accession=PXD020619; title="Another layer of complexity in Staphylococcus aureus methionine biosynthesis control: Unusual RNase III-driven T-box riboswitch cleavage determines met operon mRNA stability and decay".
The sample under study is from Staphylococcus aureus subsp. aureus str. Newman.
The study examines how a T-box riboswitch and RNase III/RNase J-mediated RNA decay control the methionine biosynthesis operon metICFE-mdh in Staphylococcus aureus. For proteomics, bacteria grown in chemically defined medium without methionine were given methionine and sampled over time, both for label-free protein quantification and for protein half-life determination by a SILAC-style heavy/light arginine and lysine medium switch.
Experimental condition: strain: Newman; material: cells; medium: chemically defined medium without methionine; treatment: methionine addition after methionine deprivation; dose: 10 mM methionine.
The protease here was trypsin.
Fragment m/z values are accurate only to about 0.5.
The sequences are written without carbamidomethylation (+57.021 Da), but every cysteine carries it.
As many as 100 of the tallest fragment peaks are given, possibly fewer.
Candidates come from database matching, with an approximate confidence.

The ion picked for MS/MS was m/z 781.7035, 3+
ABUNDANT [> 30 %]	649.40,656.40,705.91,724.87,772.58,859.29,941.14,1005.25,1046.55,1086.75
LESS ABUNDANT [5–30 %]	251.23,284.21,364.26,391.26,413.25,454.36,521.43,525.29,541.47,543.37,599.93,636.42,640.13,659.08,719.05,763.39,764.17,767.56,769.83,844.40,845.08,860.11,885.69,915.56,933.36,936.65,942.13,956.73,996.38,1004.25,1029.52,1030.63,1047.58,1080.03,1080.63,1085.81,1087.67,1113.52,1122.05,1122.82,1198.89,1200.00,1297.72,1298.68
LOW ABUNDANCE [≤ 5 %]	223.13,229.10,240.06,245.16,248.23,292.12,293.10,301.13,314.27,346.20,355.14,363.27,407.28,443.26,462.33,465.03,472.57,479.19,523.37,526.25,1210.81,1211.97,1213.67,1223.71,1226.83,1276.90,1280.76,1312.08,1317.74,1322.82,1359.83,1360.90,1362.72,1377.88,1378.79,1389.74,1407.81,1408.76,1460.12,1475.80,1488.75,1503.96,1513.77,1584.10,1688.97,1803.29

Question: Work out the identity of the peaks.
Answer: y2 at 284.21, b4-H2O at 355.14, y6(2+) at 364.26, y3 at 413.25, b5-H2O at 454.36, y4-H2O at 523.37, b6-H2O at 525.29, y4 at 541.47, b6 at 543.37, y11(2+) at 649.40, b7 at 656.40, y12(2+) at 705.91, y14(2+) at 844.40, b9-H2O at 915.56, b9 at 933.36, y16(2+) at 936.65, b10-NH3 at 1029.52, b19(2+) at 1030.63, b10 at 1046.55, b10 M+1 at 1047.58, b20(2+) at 1080.03, y9 at 1113.52, b12-NH3 at 1213.67, y11 at 1297.72, y11 M+1 at 1298.68, b13 at 1359.83, b14 at 1488.75

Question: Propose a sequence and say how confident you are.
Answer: EGADVAINYLPSEEQDAQEVR(+10.01)
Confidence: 99%
Close rivals: none

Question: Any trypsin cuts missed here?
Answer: Missed sites: 0.

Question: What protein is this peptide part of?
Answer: Oxidoreductase, short chain dehydrogenase/reductase family protein (NWMN_2229, A0A0H3KEP6), residues 71 to 91.

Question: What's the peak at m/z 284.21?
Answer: You are looking at y2 at m/z 284.21, which corresponds to the last 2 residues (VR), charge 1+.